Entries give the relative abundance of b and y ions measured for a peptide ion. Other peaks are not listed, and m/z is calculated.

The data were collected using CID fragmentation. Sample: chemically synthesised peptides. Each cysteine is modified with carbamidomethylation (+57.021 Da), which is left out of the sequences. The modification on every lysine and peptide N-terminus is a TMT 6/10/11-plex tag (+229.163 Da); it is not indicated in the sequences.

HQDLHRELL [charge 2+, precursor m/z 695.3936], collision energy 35
367.229 8 b1
430.732 3 b5++
495.288 6 b2
508.783 11 b6++
512.283 2 y8++
530.330 7 y4
573.304 21 b7++
610.315 100 b3
629.846 43 b8++
667.389 12 y5
723.399 8 b4
780.473 87 y6
860.458 8 b5
895.500 8 y7
1023.558 12 y8

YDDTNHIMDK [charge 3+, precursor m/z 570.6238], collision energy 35
368.217 2 y4++
376.276 24 y1
393.234 1 b1
436.747 10 y5++
488.222 75 b6++
491.303 21 y2
493.768 3 y6++
508.260 5 b2
544.764 55 b7++
601.805 6 y8++
610.284 10 b8++
622.343 100 y3
623.287 51 b3
659.319 5 y9++
667.798 8 b9++
724.335 4 b4
735.427 23 y4
838.378 31 b5
975.437 6 b6
986.529 1 y6

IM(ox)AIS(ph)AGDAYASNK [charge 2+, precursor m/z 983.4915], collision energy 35
343.254 9 b1
376.276 28 y1
490.290 16 b2
499.261 2 y7++
561.327 9 b3
563.291 3 y9++
577.351 14 y3
648.388 19 y4
674.411 27 b4
703.332 3 y11++
811.451 20 y5
812.368 10 y13++
841.409 7 b5
882.488 100 y6
912.446 16 b6
969.468 10 b7
997.515 7 y7
1054.537 20 y8
1084.495 29 b8
1125.574 41 y9
1155.532 7 b9
1292.572 17 y10
1318.595 8 b10
1389.632 7 b11
1405.656 4 y11
1476.664 4 b12
1590.707 4 b13
1623.729 3 y13

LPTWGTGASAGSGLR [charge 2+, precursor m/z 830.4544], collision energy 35
343.254 32 b1
438.730 2 y10++
489.278 2 y5
541.355 4 b3
560.315 3 y6
647.347 6 y7
659.331 8 y14++
718.384 2 y8
727.434 4 b4
775.406 6 y9
784.456 3 b5
876.453 5 y10
885.503 3 b6
933.475 18 y11
942.525 1 b7
1013.562 5 b8
1100.594 3 b9
1119.554 9 y12
1171.631 3 b10
1220.602 2 y13
1228.652 2 b11
1317.655 100 y14
1372.706 1 b13
1485.790 4 b14

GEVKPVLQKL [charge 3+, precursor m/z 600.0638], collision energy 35
287.192 5 b1
415.289 4 y5++
416.234 30 b2
436.784 98 b4++
463.815 8 y6++
485.310 12 b5++
489.360 25 y2
515.303 13 b3
534.845 100 b6++
617.418 36 y3
642.444 30 y7++
655.416 39 b8++
691.979 42 y8++
730.502 47 y4
756.500 24 y9++
829.571 4 y5
872.561 13 b4
926.624 71 y6
1068.682 5 b6
1181.766 3 b7
1309.824 2 b8

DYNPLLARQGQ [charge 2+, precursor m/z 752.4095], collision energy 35
332.156 3 y3
345.197 49 b1
488.258 10 y4
498.783 2 y9++
508.260 30 b2
559.295 27 y5
586.835 33 b8++
622.303 100 b3
650.864 16 b9++
672.379 18 y6
679.375 77 b10++
719.356 15 b4
785.463 3 y7
832.440 41 b5
882.516 89 y8
945.524 50 b6
996.559 33 y9
1016.561 24 b7
1159.622 55 y10
1172.662 2 b8
1357.743 1 b10

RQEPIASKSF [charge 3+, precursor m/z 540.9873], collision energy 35
166.086 4 y1
193.639 4 b1++
253.118 6 y2
257.669 14 b2++
305.692 1 y3++
322.190 100 b3++
349.208 2 y4++
370.716 14 b4++
386.271 9 b1
427.258 32 b5++
441.268 4 y6++
462.777 27 b6++
489.795 8 y7++
506.293 14 b7++
514.330 12 b2
554.316 1 y8++
610.376 12 y3
618.345 2 y9++
643.372 7 b3
684.922 11 b8++
697.408 34 y4
728.438 11 b9++
740.425 2 b4
768.445 40 y5
853.509 5 b5
881.529 2 y6
924.546 9 b6
978.582 46 y7

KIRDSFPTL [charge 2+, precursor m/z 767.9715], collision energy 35
233.150 1 y2
330.202 12 y3
477.271 2 y4
486.324 100 b4++
529.840 15 b5++
564.303 2 y5
587.428 14 b1
603.374 35 b6++
651.900 25 b7++
679.330 5 y6
700.512 5 b2
702.424 56 b8++
835.431 6 y7
856.613 2 b3
948.515 12 y8
971.640 11 b4
1058.672 3 b5
1205.741 16 b6

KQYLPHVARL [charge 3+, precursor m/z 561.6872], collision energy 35
229.658 10 y4++
288.203 10 y2
294.218 7 b1++
298.187 3 y5++
346.714 7 y6++
358.247 14 b2++
359.240 7 y3
439.779 55 b3++
458.309 10 y4
496.321 100 b4++
544.847 14 b5++
548.817 7 y9++
587.428 3 b1
595.367 7 y5
613.377 34 b6++
662.911 14 b7++
692.420 66 y6
698.429 14 b8++
805.504 10 y7
968.568 10 y8
991.634 7 b4
1096.626 3 y9

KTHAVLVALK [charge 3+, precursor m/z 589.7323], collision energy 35
188.642 2 y1++
294.218 2 b1++
330.236 2 y4++
344.742 2 b2++
376.276 54 y1
386.778 3 y5++
413.271 16 b3++
436.313 3 y6++
448.790 34 b4++
471.831 16 y7++
489.360 43 y2
498.324 81 b5++
540.361 11 y8++
554.866 100 b6++
560.397 55 y3
604.400 53 b7++
639.919 55 b8++
659.465 31 y4
688.476 6 b2
696.461 22 b9++
772.549 23 y5
871.618 8 y6
896.572 1 b4
942.655 5 y7